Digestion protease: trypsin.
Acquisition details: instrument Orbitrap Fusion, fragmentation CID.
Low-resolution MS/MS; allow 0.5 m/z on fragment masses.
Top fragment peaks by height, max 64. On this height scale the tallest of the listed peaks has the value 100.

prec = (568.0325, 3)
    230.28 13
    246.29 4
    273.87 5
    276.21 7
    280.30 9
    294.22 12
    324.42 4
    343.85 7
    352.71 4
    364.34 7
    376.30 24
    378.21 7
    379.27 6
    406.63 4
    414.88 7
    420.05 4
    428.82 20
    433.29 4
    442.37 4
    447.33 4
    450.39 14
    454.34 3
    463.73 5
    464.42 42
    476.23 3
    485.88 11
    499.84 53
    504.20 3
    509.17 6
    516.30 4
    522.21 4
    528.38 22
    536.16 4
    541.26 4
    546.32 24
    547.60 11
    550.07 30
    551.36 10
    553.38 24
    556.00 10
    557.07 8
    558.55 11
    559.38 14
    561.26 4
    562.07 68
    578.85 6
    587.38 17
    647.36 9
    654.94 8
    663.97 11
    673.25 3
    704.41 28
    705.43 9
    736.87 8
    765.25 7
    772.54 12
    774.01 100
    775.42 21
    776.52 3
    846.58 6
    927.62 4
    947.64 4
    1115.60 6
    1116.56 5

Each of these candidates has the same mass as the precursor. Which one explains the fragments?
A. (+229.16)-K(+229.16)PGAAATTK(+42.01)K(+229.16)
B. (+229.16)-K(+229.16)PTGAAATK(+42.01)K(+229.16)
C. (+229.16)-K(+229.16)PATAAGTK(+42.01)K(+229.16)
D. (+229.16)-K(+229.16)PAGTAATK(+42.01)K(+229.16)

C ((+229.16)-K(+229.16)PATAAGTK(+42.01)K(+229.16)). The b and y ion matches total 14 for A, 12 for B, 22 for C and 15 for D.

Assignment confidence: 99%
Fragment assignments: 294.22 = b1++, 352.71 = y4++, 376.30 = y1, 378.21 = b3++, 428.82 = b4++, 464.42 = b5++, 499.84 = b6++, 528.38 = b7++ or y2-H2O, 546.32 = y2, 558.55 = y9++, 559.38 = a1, 562.07 = p-H2O+++, 578.85 = b8++, 587.38 = b1, 647.36 = y3, 654.94 = b9-H2O++, 663.97 = b9++, 704.41 = y4, 705.43 = y4 isotope, 775.42 = y5, 776.52 = y5 isotope, 846.58 = y6, 927.62 = b5, 947.64 = y7, 1115.60 = y9, 1116.56 = y9 isotope